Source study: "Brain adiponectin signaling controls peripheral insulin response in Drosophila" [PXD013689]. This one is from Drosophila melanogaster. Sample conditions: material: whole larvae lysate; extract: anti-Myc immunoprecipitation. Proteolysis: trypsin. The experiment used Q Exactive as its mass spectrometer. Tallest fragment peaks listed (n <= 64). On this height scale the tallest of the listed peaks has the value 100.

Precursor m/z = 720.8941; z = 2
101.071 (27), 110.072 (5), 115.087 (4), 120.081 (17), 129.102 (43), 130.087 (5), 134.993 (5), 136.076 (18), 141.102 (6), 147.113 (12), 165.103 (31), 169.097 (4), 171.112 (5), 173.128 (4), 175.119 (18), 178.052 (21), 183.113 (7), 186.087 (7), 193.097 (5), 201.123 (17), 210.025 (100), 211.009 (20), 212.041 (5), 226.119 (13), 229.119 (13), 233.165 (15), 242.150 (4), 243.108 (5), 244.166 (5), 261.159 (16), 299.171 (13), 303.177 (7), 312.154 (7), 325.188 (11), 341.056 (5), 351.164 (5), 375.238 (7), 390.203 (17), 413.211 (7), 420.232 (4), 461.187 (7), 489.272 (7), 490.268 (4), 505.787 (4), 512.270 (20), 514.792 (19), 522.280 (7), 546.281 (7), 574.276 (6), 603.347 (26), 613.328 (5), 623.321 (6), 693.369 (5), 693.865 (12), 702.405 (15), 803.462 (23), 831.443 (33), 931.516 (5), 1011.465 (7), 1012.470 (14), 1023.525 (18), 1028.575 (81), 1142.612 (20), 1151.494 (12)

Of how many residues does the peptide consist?
It has 13 residues.

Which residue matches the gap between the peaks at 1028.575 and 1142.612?
The spacing comes out at 114.037. That corresponds to asparagine (N), residue mass 114.043.

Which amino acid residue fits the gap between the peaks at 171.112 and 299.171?
Observed 128.059, residue mass 128.059, matched to glutamine (Q).

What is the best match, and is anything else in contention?
LGQNPQTVLDLSR
Posterior probability: 99%

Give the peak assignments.
y1 at 175.119, y3 at 375.238, y4 at 490.268, y5 at 603.347, y6 at 702.405, y7 at 803.462, y8 at 931.516, y9 at 1028.575, y9^2 at 514.792, y10 at 1142.612, b2 at 171.112, b3 at 299.171, b4 at 413.211, y9-H2O^2 at 505.787, Q immonium at 101.071

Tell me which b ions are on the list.
b2, b3 and b4.

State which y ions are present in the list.
y1, y3, y4, y5, y6, y7, y8, y9 and y10.

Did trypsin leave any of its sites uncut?
The peptide contains none.